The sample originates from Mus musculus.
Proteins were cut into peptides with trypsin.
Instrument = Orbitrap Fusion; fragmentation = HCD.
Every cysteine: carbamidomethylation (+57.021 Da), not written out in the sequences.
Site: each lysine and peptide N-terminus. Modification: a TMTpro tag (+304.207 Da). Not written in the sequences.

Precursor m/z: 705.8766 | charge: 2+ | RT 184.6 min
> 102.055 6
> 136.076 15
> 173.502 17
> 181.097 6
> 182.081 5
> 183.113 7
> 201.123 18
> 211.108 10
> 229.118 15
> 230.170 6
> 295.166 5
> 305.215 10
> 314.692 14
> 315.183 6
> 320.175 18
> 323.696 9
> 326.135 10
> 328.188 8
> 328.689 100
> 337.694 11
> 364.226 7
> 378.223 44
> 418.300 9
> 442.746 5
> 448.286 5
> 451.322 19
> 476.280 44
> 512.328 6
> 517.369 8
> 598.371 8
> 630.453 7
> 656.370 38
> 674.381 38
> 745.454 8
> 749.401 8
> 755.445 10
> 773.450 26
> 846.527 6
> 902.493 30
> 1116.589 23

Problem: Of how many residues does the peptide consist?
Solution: The peptide has 10 residues.

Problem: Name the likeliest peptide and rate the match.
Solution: {"GNPTVEVDLY": "99%"}

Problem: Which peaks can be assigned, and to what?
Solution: {"y1": 182.081, "y2": 295.166, "b2": 476.280, "b4": 674.381, "b5": 773.450, "b6": 902.493, "b8": 1116.589, "b4-H2O": 656.370, "b5-H2O": 755.445, "a2": 448.286, "a5": 745.454, "internal VEV": 328.188, "E immonium": 102.055, "Y immonium": 136.076, "intact tag": 305.215}

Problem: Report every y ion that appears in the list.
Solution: y1 and y2.

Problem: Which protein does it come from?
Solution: Gamma-enolase (Eno2, P17183), residues 16 to 25 (not unique: other genes encoding it, 2).

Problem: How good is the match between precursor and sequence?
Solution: m/z calculated: 705.8754. Resulting error: +1.7 ppm.

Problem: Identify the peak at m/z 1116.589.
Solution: The signal at m/z 1116.589 corresponds to b8, namely the first 8 residues (GNPTVEVD), charge 1+.